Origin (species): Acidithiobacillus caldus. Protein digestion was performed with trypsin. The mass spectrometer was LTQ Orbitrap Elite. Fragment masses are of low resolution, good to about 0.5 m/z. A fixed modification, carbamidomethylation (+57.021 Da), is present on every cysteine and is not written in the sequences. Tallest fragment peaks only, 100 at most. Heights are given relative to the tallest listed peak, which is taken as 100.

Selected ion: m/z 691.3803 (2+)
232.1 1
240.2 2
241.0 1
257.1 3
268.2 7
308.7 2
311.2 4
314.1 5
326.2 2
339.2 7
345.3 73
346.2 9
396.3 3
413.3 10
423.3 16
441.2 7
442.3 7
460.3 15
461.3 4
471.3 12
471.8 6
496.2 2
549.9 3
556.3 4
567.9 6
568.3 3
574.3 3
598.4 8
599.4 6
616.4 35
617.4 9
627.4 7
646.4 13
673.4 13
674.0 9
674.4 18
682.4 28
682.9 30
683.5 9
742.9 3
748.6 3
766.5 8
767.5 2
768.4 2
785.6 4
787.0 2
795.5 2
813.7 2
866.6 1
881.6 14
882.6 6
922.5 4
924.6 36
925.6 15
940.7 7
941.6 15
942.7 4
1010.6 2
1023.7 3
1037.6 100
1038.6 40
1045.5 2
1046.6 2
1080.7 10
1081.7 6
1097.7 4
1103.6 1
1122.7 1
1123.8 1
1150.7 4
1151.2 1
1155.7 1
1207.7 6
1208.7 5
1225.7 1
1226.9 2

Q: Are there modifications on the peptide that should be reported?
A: No, none.

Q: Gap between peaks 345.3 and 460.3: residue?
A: Spacing 115.0 -> aspartate (D), residue mass 115.0.

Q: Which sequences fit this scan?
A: GAGVGVPLDRDLGR - 99%

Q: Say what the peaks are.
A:
  257.1 a4
  268.2 b4-NH3
  345.3 y3
  413.3 a6
  423.3 b6-H2O
  441.2 b6
  460.3 y4
  461.3 y4 isotope
  471.3 y8²⁺
  598.4 y5-H2O
  616.4 y5
  617.4 y5 isotope
  627.4 y12²⁺
  682.4 precursor-H2O²⁺
  748.6 b9-H2O
  766.5 b9
  767.5 b9 isotope
  922.5 b10
  924.6 y8-NH3
  925.6 y8-NH3 isotope
  941.6 y8
  942.7 y8 isotope
  1023.7 y9-NH3
  1037.6 b11
  1038.6 b11 isotope
  1080.7 y10-NH3
  1081.7 y10-NH3 isotope
  1097.7 y10
  1150.7 b12
  1207.7 b13
  1208.7 b13 isotope